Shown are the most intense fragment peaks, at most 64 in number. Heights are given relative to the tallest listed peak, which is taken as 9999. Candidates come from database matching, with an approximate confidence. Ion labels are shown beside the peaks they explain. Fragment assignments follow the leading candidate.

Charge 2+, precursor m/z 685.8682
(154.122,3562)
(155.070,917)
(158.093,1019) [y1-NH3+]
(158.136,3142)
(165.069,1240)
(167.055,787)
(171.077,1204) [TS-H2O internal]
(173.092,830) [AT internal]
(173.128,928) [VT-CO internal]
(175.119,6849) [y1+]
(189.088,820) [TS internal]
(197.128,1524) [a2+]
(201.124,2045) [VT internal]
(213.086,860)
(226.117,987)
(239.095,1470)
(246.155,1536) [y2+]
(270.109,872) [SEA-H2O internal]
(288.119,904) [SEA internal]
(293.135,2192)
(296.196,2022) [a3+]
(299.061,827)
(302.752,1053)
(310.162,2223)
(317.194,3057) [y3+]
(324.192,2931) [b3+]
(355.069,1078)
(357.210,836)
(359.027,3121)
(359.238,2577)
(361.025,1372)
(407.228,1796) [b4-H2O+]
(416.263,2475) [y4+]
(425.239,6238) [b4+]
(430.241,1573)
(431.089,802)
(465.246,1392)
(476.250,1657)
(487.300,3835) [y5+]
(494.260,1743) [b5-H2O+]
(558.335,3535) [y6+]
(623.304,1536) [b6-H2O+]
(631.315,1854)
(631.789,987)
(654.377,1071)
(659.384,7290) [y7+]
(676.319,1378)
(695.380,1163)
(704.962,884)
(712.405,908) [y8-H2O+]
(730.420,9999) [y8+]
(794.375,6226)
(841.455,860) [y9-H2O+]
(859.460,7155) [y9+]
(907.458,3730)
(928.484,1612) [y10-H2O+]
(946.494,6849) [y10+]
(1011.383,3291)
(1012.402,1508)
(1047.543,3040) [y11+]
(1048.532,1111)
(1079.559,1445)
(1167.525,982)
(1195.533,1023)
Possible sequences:
* [Gln->pyro-Glu]-QLVTSEATAAVAAR: 99%
Formula: C58H99N17O21 | Calculated monoisotopic mass: 1369.7201 Da | Intensity explained: 59% | Protein: Kinesin motor domain-containing protein (CHLRE_10g463026v5, A0A2K3DC11) | Protein positions: 1319-1332 | Precursor neutral mass: 1369.722 Da | Order not shown by the fragments: Q1-V3

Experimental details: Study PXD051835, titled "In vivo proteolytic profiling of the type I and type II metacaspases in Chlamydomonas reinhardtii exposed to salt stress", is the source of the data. The sample was taken from Chlamydomonas reinhardtii. Experimental condition: material: cells; extract: N-terminal peptides enriched by strong cation exchange; mix: wild type (light label) and metacaspase mutant (heavy label). The protein sample was treated with trypsin for digestion. Acquisition details: instrument Q Exactive HF, fragmentation HCD.